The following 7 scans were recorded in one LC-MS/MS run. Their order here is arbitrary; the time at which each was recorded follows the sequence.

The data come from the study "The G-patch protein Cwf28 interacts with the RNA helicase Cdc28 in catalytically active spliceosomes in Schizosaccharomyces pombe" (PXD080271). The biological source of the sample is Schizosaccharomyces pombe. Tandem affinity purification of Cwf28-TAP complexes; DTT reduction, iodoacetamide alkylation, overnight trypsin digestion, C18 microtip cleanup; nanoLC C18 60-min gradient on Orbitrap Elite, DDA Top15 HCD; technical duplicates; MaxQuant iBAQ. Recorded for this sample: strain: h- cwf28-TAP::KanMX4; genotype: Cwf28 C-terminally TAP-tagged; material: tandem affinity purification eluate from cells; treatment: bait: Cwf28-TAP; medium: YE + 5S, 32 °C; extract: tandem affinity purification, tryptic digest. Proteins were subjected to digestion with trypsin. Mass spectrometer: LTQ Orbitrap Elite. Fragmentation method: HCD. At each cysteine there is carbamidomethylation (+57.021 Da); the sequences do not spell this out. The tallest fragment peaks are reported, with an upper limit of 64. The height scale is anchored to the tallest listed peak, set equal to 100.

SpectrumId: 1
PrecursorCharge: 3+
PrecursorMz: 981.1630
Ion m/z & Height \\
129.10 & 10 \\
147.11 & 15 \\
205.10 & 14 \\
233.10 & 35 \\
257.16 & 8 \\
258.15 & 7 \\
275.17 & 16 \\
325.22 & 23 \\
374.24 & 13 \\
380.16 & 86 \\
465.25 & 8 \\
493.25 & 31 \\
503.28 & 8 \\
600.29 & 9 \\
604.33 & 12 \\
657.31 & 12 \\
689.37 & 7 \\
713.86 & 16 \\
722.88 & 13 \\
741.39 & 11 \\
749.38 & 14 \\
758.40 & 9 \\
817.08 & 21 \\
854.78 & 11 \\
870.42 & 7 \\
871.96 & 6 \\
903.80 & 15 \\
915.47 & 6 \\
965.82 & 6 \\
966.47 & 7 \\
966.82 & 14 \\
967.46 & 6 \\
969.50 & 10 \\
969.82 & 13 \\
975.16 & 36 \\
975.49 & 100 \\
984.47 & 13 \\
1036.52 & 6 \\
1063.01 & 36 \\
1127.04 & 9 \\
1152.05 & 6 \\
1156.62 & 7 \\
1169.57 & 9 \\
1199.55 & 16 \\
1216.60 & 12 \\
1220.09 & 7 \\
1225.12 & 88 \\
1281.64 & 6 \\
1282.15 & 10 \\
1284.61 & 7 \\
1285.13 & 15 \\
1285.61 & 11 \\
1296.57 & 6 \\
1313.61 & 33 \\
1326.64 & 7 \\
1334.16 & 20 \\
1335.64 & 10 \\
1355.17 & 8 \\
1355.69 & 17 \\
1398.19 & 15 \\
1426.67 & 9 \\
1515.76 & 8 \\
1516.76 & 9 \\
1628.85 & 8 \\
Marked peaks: 147.11: y1; 275.17: y2; 374.24: y3; 503.28: y4; 604.33: y5; 741.39: y6; 870.42: y7; 984.47: y8; 1199.55: y10; 600.29: y10++; 1313.61: y11; 657.31: y11++; 1426.67: y12; 713.86: y12++; 1063.01: y19++; 1127.04: y20++; 1225.12: y22++; 1281.64: y23++; 1355.17: y24++; 903.80: y24+++; 233.10: b2; 380.16: b3; 493.25: b4; 689.37: b6; 722.88: b13++; 1515.76: b14; 758.40: b14++; 1628.85: b15; 871.96: b16++; 915.47: b17++; 1036.52: b19++; 1169.57: b21++; 1220.09: b22++; 1284.61: b23++; 1334.16: b24++; 1398.19: b25++; 129.10: y1-H2O; 258.15: y2-NH3; 966.47: y8-H2O; 967.46: y8-NH3; 1296.57: y11-NH3; 1216.60: y22-NH3++; 749.38: b14-H2O++; 205.10: a2; 465.25: a4; 975.16: prec-H2O+++; 975.49: prec-NH3+++; 325.22: internal PVK; 1282.15: y23++ 13C; 1516.76: b14 13C
Putative IDs:
* TMFLPVKPLESNSALNSQNEHTEVQK, probability 99%
RT: 50.4 min

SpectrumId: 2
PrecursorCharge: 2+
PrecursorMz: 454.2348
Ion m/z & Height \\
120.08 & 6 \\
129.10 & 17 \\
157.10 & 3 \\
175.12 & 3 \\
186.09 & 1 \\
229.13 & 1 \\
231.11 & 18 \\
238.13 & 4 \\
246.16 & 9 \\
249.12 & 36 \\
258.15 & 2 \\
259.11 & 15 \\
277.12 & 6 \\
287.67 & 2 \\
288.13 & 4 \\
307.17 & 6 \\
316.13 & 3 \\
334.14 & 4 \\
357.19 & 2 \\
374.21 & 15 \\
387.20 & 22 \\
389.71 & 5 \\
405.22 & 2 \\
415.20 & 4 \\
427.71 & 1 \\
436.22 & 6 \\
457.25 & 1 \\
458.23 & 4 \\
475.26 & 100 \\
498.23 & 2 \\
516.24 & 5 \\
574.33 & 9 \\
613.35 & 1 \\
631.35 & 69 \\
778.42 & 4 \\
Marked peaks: 175.12: y1; 246.16: y2; 374.21: y3; 475.26: y4; 238.13: y4++; 574.33: y5; 287.67: y5++; 631.35: y6; 778.42: y7; 389.71: y7++; 277.12: b2; 334.14: b3; 229.13: y2-NH3; 357.19: y3-NH3; 457.25: y4-H2O; 458.23: y4-NH3; 613.35: y6-H2O; 307.17: y6-H2O++; 259.11: b2-H2O; 316.13: b3-H2O; 415.20: b4-H2O; 516.24: b5-H2O; 249.12: a2; 129.10: internal GV-CO; 157.10: internal GV; 258.15: internal GVT; 405.22: internal FGVT; 120.08: imm F
Putative IDs:
* EFGVTQAR, probability 99%
RT: 38.7 min

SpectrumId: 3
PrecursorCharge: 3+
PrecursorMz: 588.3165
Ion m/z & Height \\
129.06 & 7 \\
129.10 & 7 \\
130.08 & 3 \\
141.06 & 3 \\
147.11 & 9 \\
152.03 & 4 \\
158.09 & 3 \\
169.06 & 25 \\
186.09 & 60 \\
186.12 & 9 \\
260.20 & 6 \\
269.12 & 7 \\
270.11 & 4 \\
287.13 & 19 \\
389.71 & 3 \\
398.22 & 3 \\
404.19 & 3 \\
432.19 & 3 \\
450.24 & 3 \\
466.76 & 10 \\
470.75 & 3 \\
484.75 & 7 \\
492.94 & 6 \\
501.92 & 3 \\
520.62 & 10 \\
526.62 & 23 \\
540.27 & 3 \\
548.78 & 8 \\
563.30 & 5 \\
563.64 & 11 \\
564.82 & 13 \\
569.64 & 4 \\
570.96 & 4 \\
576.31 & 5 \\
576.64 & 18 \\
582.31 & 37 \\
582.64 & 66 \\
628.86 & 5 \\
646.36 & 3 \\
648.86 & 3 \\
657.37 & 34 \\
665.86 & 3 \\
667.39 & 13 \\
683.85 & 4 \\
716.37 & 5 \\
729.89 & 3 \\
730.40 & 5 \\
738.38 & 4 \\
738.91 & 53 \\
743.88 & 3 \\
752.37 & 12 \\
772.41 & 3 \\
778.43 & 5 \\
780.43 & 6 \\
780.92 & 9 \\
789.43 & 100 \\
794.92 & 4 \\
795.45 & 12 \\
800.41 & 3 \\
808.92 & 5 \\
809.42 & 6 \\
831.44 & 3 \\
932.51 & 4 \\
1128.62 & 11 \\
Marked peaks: 147.11: y1; 260.20: y2; 667.39: y6; 795.45: y7; 398.22: y7++; 932.51: y8; 466.76: y8++; 1128.62: y10; 564.82: y10++; 628.86: y11++; 657.37: y12++; 738.91: y13++; 492.94: y13+++; 789.43: y14++; 526.62: y14+++; 186.09: b2; 287.13: b3; 831.44: b8; 484.75: b9++; 548.78: b10++; 683.85: b13++; 752.37: b14++; 808.92: b15++; 129.10: y1-H2O; 130.08: y1-NH3; 778.43: y7-NH3; 389.71: y7-NH3++; 648.86: y12-NH3++; 730.40: y13-NH3++; 780.43: y14-H2O++; 780.92: y14-NH3++; 169.06: b2-NH3; 269.12: b3-H2O; 270.11: b3-NH3; 432.19: b4-H2O; 540.27: b10-NH3++; 800.41: b15-NH3++; 158.09: a2; 582.31: prec-H2O+++; 582.64: prec-NH3+++; 186.12: internal GK; 450.24: internal TYGK; 809.42: b15++ 13C
Putative IDs:
* GQTYGKPVHQGVNHLK, probability 99%
RT: 29.8 min

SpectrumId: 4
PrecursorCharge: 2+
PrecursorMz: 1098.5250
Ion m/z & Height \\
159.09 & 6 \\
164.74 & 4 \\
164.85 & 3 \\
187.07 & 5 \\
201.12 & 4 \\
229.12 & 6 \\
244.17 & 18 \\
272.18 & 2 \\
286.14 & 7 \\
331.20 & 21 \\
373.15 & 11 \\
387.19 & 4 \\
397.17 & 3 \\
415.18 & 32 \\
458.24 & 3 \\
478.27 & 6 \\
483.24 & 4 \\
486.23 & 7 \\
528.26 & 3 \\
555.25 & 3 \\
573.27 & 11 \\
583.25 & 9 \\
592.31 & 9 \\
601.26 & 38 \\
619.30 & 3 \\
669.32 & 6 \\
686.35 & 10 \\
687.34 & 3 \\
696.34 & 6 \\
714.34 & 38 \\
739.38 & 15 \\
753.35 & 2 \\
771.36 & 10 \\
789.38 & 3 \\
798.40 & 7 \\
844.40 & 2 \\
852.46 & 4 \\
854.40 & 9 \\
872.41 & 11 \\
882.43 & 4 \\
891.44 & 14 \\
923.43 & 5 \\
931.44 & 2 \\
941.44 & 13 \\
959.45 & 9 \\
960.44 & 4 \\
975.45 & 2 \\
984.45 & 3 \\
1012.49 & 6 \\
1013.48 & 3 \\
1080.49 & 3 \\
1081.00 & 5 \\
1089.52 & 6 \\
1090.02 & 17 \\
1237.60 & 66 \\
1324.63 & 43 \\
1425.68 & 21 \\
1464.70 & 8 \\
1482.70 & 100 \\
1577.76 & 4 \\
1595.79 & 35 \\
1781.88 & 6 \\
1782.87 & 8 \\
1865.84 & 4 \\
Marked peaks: 244.17: y2; 331.20: y3; 478.27: y4; 592.31: y5; 739.38: y6; 852.46: y7; 1012.49: y8; 1237.60: y10; 619.30: y10++; 1324.63: y11; 1425.68: y12; 1482.70: y13; 1595.79: y14; 798.40: y14++; 1781.88: y15; 891.44: y15++; 229.12: b2; 286.14: b3; 415.18: b4; 601.26: b5; 714.34: b6; 771.36: b7; 872.41: b8; 959.45: b9; 1865.84: b16; 1464.70: y13-H2O; 1577.76: y14-H2O; 882.43: y15-H2O++; 397.17: b4-H2O; 583.25: b5-H2O; 696.34: b6-H2O; 854.40: b8-H2O; 941.44: b9-H2O; 201.12: a2; 387.19: a4; 573.27: a5; 686.35: a6; 1089.52: prec-H2O++; 1090.02: prec-NH3++; 187.07: internal GE; 373.15: internal GEW; 458.24: internal WLGT; 486.23: internal LGEW; 159.09: imm W; 1782.87: y15 13C
Putative IDs:
* DLGEWLGTSPQCIFNFSPK, probability 99%
RT: 77.4 min

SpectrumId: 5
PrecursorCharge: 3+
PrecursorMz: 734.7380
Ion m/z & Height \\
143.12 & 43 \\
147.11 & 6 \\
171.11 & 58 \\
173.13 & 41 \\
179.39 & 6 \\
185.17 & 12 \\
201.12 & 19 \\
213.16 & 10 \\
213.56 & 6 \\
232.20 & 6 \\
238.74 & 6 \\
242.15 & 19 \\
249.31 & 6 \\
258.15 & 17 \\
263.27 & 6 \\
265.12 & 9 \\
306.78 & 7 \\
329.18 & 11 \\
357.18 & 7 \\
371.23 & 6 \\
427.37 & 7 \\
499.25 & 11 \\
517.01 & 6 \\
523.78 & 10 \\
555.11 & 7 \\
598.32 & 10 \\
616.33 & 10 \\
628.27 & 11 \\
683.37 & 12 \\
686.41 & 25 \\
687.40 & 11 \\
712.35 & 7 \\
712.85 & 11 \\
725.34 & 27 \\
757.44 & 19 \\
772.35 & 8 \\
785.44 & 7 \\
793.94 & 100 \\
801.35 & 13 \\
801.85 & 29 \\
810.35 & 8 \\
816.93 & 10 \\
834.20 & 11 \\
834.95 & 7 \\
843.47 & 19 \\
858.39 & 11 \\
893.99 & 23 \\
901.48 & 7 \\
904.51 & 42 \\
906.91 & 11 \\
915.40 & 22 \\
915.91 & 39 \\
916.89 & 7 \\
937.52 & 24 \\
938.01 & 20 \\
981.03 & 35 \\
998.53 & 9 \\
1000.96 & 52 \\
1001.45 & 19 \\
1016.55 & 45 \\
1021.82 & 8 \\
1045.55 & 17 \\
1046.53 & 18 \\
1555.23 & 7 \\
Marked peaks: 147.11: y1; 686.41: y6; 757.44: y7; 904.51: y8; 793.94: y14++; 843.47: y15++; 893.99: y16++; 937.52: y17++; 981.03: y18++; 1016.55: y19++; 171.11: b2; 242.15: b3; 329.18: b4; 616.33: b7; 785.44: y14-NH3++; 834.95: y15-NH3++; 499.25: b6-H2O; 598.32: b7-H2O; 143.12: a2; 173.13: internal TV-CO; 201.12: internal TV; 258.15: internal KE; 683.37: internal PSKEQI
Putative IDs:
* AVASSTVPSKEQIFAPESLLK, probability 99%
RT: 56.0 min

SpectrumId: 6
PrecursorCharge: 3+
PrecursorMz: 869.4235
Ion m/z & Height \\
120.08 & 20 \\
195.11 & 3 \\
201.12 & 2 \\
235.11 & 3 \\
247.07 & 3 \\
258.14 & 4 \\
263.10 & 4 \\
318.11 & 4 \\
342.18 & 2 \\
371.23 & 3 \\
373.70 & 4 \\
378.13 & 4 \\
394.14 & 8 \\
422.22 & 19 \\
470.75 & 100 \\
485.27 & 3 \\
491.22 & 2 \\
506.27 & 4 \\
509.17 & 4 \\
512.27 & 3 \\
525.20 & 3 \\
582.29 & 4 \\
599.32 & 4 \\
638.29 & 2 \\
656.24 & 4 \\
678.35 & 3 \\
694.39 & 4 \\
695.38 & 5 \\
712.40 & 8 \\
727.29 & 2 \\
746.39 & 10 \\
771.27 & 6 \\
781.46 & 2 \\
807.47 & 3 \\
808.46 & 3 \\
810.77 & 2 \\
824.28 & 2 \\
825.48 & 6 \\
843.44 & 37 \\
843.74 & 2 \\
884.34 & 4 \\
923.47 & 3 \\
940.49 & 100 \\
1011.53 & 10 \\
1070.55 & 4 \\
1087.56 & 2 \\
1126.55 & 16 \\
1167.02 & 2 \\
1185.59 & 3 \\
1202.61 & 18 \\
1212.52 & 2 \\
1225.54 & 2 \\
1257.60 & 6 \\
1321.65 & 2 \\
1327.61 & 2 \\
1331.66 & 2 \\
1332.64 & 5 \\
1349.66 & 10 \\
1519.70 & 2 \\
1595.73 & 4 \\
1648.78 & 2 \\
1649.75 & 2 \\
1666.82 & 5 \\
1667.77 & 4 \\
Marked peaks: 746.39: y6; 373.70: y6++; 843.44: y7; 422.22: y7++; 470.75: y8++; 1011.53: y9; 506.27: y9++; 1126.55: y10; 1257.60: y11; 1519.70: y13; 201.12: b2; 258.14: b3; 371.23: b4; 485.27: b5; 599.32: b6; 712.40: b7; 825.48: b8; 1087.56: b10; 1202.61: b11; 1349.66: b12; 1595.73: b14; 582.29: b6-NH3; 694.39: b7-H2O; 695.38: b7-NH3; 807.47: b8-H2O; 808.46: b8-NH3; 923.47: b9-NH3; 1070.55: b10-NH3; 1185.59: b11-NH3; 1331.66: b12-H2O; 1332.64: b12-NH3; 1648.78: b15-H2O; 1649.75: b15-NH3; 195.11: internal PP; 235.11: internal DF-CO; 247.07: internal MD; 263.10: internal DF; 318.11: internal MDA; 342.18: internal INN; 378.13: internal DFD; 394.14: internal DFM; 491.22: internal LDFD; 509.17: internal DFMD; 525.20: internal DFDF; 120.08: imm F
Putative IDs:
* SLGINNLLDFDFMDAPPPETLMR, probability 99%
RT: 81.9 min

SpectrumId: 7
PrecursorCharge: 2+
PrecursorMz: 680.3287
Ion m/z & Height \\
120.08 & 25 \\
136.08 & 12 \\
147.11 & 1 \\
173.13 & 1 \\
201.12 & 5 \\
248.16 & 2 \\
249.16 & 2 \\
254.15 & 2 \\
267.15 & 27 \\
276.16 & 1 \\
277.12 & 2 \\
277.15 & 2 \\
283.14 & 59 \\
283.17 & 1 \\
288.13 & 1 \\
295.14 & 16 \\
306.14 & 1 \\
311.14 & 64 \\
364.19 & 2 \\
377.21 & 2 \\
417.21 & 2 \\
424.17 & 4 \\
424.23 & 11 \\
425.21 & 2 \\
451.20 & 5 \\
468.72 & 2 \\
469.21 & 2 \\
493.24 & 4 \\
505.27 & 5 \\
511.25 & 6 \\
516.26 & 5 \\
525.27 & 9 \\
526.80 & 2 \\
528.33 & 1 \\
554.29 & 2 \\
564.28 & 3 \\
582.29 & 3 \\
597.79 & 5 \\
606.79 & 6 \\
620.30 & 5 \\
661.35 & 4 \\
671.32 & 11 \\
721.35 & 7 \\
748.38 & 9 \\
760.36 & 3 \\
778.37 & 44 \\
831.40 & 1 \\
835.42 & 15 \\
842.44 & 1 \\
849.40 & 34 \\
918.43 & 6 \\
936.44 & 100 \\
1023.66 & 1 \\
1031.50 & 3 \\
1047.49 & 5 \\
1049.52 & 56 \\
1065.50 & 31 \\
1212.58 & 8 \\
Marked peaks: 276.16: y2; 377.21: y3; 505.27: y4; 620.30: y5; 721.35: y6; 778.37: y7; 849.40: y8; 425.21: y8++; 936.44: y9; 468.72: y9++; 1049.52: y10; 525.27: y10++; 1212.58: y11; 606.79: y11++; 311.14: b2; 424.23: b3; 511.25: b4; 582.29: b5; 760.36: y7-H2O; 831.40: y8-H2O; 918.43: y9-H2O; 1031.50: y10-H2O; 516.26: y10-H2O++; 597.79: y11-H2O++; 493.24: b4-H2O; 564.28: b5-H2O; 283.14: a2; 554.29: a5; 671.32: prec-H2O++; 173.13: internal LS-CO; 201.12: internal LS; 249.16: internal YL-CO; 277.15: internal YL; 364.19: internal YLS; 120.08: imm F; 136.08: imm Y
Putative IDs:
* FYLSAGTDQTTR, probability 99%
Another precursor seems to contribute: FFETSSGNELTK (2+, m/z 680.33): 147.11: y1; 248.16: y2; 295.14: b2; 661.35: y6; 748.38: y7; 835.42: y8; 1065.50: y10
RT: 46.7 min